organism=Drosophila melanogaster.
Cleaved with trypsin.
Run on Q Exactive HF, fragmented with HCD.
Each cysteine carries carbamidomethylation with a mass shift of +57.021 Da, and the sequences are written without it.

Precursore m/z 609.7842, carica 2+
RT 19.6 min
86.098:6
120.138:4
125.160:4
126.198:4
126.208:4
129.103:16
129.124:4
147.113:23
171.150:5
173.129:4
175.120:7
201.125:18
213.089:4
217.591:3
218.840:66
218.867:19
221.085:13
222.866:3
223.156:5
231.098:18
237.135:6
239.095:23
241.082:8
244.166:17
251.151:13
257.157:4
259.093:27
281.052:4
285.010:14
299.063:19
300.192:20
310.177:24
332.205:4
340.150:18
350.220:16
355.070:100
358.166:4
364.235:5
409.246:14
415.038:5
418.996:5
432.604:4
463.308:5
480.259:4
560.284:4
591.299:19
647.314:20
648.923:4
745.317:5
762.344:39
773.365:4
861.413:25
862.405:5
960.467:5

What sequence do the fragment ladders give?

In neutral form, the 2+ precursor at m/z 609.7842 has a mass of 1217.554 Da.

Start at 19.018 (water plus a proton) and follow the y series from the C-terminus:
y1 147.113: +128.095 = K
y? 560.284: +413.171 = a stretch of undetermined residues
y? 647.314: +87.030 = S
y? 762.344: +115.030 = D
y? 861.413: +99.069 = V
y? 960.467: +99.054 = V
What remains between the final y ion and the whole peptide (MH+)? 258.09 = a mass that would fit E + E

b series, N-terminal residue first, counted from a proton (1.007):
b2 259.093: +258.086 = a mass that would fit E + E
b3 358.166: +99.073 = V

Reading, N- to C-terminus: [258.086]VVDS[413.171]K (unresolved stretches are given as masses).

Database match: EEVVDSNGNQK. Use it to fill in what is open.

- EE: calculated 258.085, observed 258.086
- NGNQ: calculated 413.166, observed 413.171
Calculated mass 1217.552 Da; observed 1217.554 Da.

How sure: high, 99%
Interpreted peaks:
147.11 → y1
560.28 → y5
647.31 → y6
762.34 → y7
861.41 → y8
960.47 → y9
259.09 → b2
358.17 → b3
129.10 → y1-H2O
745.32 → y7-NH3
241.08 → b2-H2O
340.15 → b3-H2O
231.10 → a2